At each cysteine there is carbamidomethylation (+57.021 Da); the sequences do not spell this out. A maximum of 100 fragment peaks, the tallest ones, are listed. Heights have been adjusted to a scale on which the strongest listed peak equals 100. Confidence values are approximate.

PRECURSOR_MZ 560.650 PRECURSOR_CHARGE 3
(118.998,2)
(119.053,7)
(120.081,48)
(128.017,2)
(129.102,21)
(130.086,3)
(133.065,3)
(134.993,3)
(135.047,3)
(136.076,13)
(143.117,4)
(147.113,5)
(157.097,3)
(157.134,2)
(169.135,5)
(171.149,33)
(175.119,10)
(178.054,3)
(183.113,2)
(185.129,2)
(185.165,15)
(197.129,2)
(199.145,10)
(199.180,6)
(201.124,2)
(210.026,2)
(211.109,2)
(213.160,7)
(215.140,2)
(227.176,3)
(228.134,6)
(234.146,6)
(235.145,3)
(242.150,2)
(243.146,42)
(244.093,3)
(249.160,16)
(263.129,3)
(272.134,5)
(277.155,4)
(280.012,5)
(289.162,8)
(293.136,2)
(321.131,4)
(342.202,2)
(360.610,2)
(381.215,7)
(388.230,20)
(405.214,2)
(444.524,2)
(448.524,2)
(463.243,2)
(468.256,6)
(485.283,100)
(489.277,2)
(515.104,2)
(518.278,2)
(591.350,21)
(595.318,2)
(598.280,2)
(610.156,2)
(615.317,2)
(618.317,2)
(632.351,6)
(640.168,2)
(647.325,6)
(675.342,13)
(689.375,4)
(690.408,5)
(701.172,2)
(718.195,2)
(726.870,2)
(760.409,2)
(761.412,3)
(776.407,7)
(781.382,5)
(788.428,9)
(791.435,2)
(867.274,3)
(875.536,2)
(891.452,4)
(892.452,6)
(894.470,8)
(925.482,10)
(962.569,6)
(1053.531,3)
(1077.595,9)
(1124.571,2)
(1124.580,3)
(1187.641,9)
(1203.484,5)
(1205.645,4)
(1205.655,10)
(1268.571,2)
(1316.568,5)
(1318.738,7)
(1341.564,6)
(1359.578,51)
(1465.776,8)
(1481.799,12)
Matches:
- VVYIQDSGKVPIFSK (confident)
Modified residues: none; Elemental formula: C79H126N18O22; Calculated mass: 1678.9294 Da; Share of listed intensity explained: 30%; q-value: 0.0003; Protein match: 5'-3' exoribonuclease 1 (XRN1, P22147); Protein's organism: Saccharomyces cerevisiae; Precursor neutral mass: 1678.928 Da
Ions assigned: 120.081: Imm-F, 129.102: y1-H2O, 130.086: y1-NH3, 136.076: Imm-Y, 147.113: y1, 171.149: a2, 199.145: b2, 234.146: y2, 381.215: y3, 405.214: int(YIQ), 591.350: y5, 875.536: y8, 962.569: y9, 1077.595: y10, 1187.641: y11-H2O, 1205.655: y11, 1318.738: y12, 1481.799: y13

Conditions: Organisms in this study: Chlamydomonas reinhardtii and Saccharomyces cerevisiae. Experimental condition: material: cell lysate; medium: full medium with 2% glucose; extract: GFP-Trap co-immunoprecipitation, on-bead tryptic digest. For digestion, trypsin was used. Data were collected on Q Exactive HF. Note that fragments of known charge are reported as if singly charged.